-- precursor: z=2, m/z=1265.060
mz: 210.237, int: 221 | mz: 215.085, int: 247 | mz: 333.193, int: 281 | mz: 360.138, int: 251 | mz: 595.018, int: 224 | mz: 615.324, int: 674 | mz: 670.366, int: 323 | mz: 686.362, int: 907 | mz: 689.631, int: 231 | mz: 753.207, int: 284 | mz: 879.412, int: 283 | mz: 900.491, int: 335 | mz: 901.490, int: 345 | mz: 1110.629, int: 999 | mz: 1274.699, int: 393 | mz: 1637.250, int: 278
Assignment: MTEEFDEDSGDYPLTIAGPQWK (60%)
Precursor neutral mass: 2528.105 Da
Assignments:
mz: 210.237, int: 221 = ? | mz: 215.085, int: 247 = b2-H2O | mz: 333.193, int: 281 = y2 | mz: 360.138, int: 251 = int TEE | mz: 595.018, int: 224 = ? | mz: 615.324, int: 674 = y5 | mz: 670.366, int: 323 = ? | mz: 686.362, int: 907 = y6 | mz: 689.631, int: 231 = ? | mz: 753.207, int: 284 = ? | mz: 879.412, int: 283 = ? | mz: 900.491, int: 335 = y8 | mz: 901.490, int: 345 = y8 M+1 | mz: 1110.629, int: 999 = y10 | mz: 1274.699, int: 393 = ? | mz: 1637.250, int: 278 = ?

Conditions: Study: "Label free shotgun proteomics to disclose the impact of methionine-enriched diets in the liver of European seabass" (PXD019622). Material from Dicentrarchus labrax was analysed. Sample details: material: liver; time: 85 days of feeding. Proteolysis: trypsin. Instrument for these spectra: Q Exactive.